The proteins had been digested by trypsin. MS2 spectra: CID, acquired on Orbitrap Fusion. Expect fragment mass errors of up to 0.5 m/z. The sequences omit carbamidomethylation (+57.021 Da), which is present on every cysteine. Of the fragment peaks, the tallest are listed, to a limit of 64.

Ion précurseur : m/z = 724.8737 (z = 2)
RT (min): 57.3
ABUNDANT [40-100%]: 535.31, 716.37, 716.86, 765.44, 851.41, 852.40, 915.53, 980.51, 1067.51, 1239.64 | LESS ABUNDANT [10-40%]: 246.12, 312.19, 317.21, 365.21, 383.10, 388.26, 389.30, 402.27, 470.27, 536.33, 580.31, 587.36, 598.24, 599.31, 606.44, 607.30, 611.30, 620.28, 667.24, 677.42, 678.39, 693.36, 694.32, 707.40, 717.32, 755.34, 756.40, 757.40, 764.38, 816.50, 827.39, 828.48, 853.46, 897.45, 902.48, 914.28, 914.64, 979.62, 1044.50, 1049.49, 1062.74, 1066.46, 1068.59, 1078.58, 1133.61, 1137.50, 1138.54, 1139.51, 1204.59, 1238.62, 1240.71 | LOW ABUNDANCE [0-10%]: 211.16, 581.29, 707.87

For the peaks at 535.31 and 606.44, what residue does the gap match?
Subtraction gives 71.13, which matches the residue mass of alanine (A) (71.04).

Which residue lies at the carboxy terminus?
R, arginine.

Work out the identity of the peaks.
| m/z | ion |
|---|---|
| 211.16 | b(2) |
| 246.12 | y(2) |
| 312.19 | b(3) |
| 317.21 | y(3) |
| 365.21 | b(4)-H2O |
| 383.10 | b(4) or y(8) 2+ |
| 388.26 | y(4) |
| 470.27 | b(5) |
| 535.31 | y(5) |
| 580.31 | b(6)-H2O |
| 598.24 | b(6) |
| 606.44 | y(6) |
| 677.42 | y(7) |
| 716.37 | precursor-H2O 2+ |
| 716.86 | precursor-NH3 2+ |
| 755.34 | b(8)-NH3 |
| 764.38 | y(8) |
| 851.41 | y(9) |
| 897.45 | b(10)-NH3 |
| 979.62 | y(10) |
| 1044.50 | b(11)-NH3 |
| 1049.49 | y(11)-NH3 |
| 1066.46 | y(11) |
| 1137.50 | y(12) |
| 1238.62 | y(13) |

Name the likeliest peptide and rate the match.
PITASQSSAAFAAAR - confident

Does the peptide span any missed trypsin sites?
None were missed.

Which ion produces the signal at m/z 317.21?
You are looking at y(3) at m/z 317.21, which corresponds to the last 3 residues (AAR), charge 1+.

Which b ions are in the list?
b2, b3, b5 and b6.